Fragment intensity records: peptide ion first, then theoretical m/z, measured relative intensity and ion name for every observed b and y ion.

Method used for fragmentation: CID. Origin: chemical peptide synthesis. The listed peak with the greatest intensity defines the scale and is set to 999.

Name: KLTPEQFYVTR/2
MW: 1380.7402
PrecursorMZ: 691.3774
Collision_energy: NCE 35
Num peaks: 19
242.186 60 b2
276.167 20 y2
343.234 110 b3
375.235 30 y3
520.264 190 y8^2+
538.298 50 y4
569.329 30 b5
570.788 270 y9^2+
627.330 10 y10^2+
685.367 50 y5
813.425 130 y6
844.456 20 b7
942.468 40 y7
1007.520 20 b8
1039.521 999 y8
1106.588 20 b9
1140.568 430 y9
1207.636 20 b10
1253.652 190 y10

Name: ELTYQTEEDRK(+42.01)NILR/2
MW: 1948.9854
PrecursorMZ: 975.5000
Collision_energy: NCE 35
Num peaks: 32
288.203 20 y2
344.182 20 b3
401.287 50 y3
478.785 70 y7^2+
515.330 100 y4
543.307 90 y8^2+
607.828 40 y9^2+
635.304 30 b5
658.352 70 y10^2+
685.436 450 y5
718.339 70 b11^2+
722.381 50 y11^2+
736.351 30 b6
775.360 20 b12^2+
803.913 90 y12^2+
831.902 20 b13^2+
841.537 999 y6
854.437 70 y13^2+
865.394 60 b7
888.444 20 b14^2+
910.979 779 y14^2+
956.564 140 y7
994.436 20 b8
1085.606 60 y8
1109.463 150 b9
1214.649 10 y9
1265.564 80 b10
1315.696 20 y10
1435.670 40 b11
1549.713 50 b12
1662.797 90 b13
1775.881 290 b14

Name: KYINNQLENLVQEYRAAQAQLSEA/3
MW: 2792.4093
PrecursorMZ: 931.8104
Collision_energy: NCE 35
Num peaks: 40
306.130 20 y3
419.214 50 y4
547.272 80 y5
615.828 50 b10^2+
618.309 120 y6
633.336 20 b5
665.362 40 b11^2+
668.828 10 y12^2+
729.391 50 b12^2+
732.857 30 y13^2+
746.368 80 y7
761.394 20 b6
782.392 30 y14^2+
793.912 90 b13^2+
817.405 50 y8
838.934 20 y15^2+
874.478 30 b7
875.444 100 b14^2+
888.442 170 y9
895.955 380 y16^2+
953.495 180 b15^2+
960.477 10 y17^2+
989.013 180 b16^2+
1003.521 10 b8
1024.532 589 b17^2+
1044.543 40 y10
1081.048 10 y19^2+
1088.561 999 b18^2+
1117.564 20 b9
1124.079 749 b19^2+
1188.109 869 b20^2+
1207.607 30 y11
1230.648 20 b10
1244.651 639 b21^2+
1288.167 260 b22^2+
1329.716 20 b11
1333.164 10 y23^2+
1336.649 20 y12
1464.708 30 y13
1586.817 10 b13

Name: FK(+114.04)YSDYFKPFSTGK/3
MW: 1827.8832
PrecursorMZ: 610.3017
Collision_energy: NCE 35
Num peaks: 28
196.611 10 y4^2+
204.134 10 y2
277.142 10 b3^2+
305.182 30 y3
318.671 40 y6^2+
382.719 70 y7^2+
390.214 150 b2
392.214 40 y4
456.253 30 y8^2+
537.785 589 y9^2+
539.282 80 y5
553.277 80 b3
595.298 60 y10^2+
597.285 10 b8^2+
636.335 829 y6
638.814 200 y11^2+
719.346 20 b10^2+
720.346 999 y12^2+
755.336 170 b5
764.430 120 y7
813.385 30 b12^2+
841.415 60 y13^2+
841.896 180 b13^2+
911.499 50 y8
918.399 90 b6
1065.468 190 b7
1074.562 20 y9
1193.563 10 b8

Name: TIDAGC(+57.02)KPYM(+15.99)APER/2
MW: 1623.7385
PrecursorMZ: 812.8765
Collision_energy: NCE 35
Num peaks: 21
330.166 57 b3
401.203 171 b4
422.205 57 b8^2+
440.205 57 y7^2+
472.251 143 y4
584.268 86 y9^2+
612.779 57 y10^2+
618.255 57 b6
619.287 114 y5
648.297 856 y11^2+
705.811 457 y12^2+
746.350 114 b7
762.353 29 y13^2+
782.350 657 y6
879.403 999 y7
1007.498 485 y8
1153.502 57 b10
1167.529 57 y9
1224.550 143 y10
1410.614 29 y12
1450.634 86 b13

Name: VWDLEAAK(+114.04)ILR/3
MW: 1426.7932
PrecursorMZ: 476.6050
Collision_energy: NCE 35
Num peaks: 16
175.119 100 y1
286.155 310 b2
288.203 190 y2
322.216 130 y4^2+
401.287 320 y3
457.775 490 y7^2+
514.266 430 b4
570.806 20 b9^2+
571.830 999 y9^2+
627.348 20 b10^2+
643.309 200 b5
664.870 380 y10^2+
714.346 140 b6
785.499 140 y6
914.542 50 y7
1027.626 10 y8

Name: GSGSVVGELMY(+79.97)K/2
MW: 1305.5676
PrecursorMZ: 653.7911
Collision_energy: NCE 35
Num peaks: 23
289.114 10 b4
388.183 110 b5
390.142 270 y2
410.669 20 y6^2+
460.203 30 y7^2+
487.251 160 b6
509.738 30 y8^2+
521.183 200 y3
544.273 40 b7
553.254 100 y9^2+
581.764 210 y10^2+
625.280 300 y11^2+
634.267 270 y4
673.315 50 b8
763.310 100 y5
786.399 80 b9
820.331 999 y6
917.440 120 b10
919.399 689 y7
1018.468 100 y8
1105.500 30 y9
1160.469 90 b11
1162.521 20 y10

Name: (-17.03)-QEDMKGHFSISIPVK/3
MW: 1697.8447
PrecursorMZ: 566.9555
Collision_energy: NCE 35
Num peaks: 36
228.663 20 y4^2+
241.082 61 b2
246.181 51 y2
272.179 102 y5^2+
308.126 31 b5^2+
343.234 612 y3
356.109 184 b3
372.237 41 y7^2+
405.166 489 b7^2+
445.771 173 y8^2+
456.318 163 y4
478.700 275 b8^2+
487.149 275 b4
514.300 265 y9^2+
522.216 377 b9^2+
542.811 357 y10^2+
543.350 815 y5
578.758 102 b10^2+
606.859 520 y11^2+
615.244 61 b5
622.274 163 b11^2+
656.434 642 y6
672.266 367 b6
678.816 163 b12^2+
727.343 61 b13^2+
729.892 143 y13^2+
743.466 999 y7
776.877 102 b14^2+
794.414 744 y14^2+
809.325 856 b7
890.535 408 y8
956.393 51 b8
1043.425 20 b9
1084.615 10 y10
1156.509 10 b10
1356.625 31 b12

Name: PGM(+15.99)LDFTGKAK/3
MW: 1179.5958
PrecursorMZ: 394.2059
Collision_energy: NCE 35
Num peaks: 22
147.113 80 y1
155.081 70 b2
202.137 50 y4^2+
218.150 100 y2
252.661 310 y5^2+
302.117 180 b3
326.195 779 y6^2+
346.245 80 y3
383.708 70 y7^2+
403.266 839 y4
415.201 190 b4
440.250 80 y8^2+
482.234 210 b9^2+
504.314 689 y5
513.768 140 y9^2+
517.752 220 b10^2+
530.228 999 b5
542.279 539 y10^2+
651.382 140 y6
677.296 210 b6
766.409 20 y7
778.344 10 b7